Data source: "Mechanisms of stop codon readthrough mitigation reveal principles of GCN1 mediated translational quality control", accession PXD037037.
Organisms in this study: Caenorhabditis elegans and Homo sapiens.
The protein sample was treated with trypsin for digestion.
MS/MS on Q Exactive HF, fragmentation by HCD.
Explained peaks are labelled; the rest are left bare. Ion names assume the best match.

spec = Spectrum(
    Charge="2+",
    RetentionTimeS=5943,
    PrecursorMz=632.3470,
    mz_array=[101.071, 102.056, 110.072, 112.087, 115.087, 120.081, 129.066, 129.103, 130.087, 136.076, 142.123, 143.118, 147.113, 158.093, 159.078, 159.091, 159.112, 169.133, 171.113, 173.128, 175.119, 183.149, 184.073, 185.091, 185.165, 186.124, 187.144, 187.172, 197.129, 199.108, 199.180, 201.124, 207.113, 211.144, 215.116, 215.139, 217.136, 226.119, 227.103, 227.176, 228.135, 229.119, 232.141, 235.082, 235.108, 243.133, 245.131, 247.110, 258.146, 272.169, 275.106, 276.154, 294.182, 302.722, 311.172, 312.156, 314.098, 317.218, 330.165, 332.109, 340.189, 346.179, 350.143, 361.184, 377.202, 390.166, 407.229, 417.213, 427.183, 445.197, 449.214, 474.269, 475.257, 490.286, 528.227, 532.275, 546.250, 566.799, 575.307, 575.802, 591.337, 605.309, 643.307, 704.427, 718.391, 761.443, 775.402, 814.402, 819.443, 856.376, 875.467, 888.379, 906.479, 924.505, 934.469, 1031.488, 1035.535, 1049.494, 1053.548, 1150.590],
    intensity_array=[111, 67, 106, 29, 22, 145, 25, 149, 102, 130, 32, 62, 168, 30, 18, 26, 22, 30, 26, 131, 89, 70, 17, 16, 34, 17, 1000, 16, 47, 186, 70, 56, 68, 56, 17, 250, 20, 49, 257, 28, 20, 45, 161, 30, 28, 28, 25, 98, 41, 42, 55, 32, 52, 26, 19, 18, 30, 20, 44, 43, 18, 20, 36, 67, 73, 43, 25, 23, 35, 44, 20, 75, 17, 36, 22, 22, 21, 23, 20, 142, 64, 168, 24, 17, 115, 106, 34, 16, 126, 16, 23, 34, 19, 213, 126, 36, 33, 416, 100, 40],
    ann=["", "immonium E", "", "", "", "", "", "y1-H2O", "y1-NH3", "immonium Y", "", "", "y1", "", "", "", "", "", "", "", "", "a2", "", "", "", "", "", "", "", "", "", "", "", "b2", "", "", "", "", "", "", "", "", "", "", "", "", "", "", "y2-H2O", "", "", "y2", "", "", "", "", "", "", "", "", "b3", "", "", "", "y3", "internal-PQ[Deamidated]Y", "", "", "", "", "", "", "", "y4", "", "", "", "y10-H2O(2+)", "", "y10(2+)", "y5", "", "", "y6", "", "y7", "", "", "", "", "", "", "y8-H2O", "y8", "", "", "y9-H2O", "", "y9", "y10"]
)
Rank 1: IPQ[Deamidated]YGITLTEK, secure
Mods: deamidation on Q3
Theoretical neutral mass: 1262.6758 Da
Error: +2.9 ppm
Bond coverage: 10 of 10
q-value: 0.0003
Source protein: Probable voltage-dependent anion-selective channel (vdac-1, Q21752)
Protein's organism: Caenorhabditis elegans
Measured neutral mass: 1262.679 Da
Order not fixed by the main ion series: none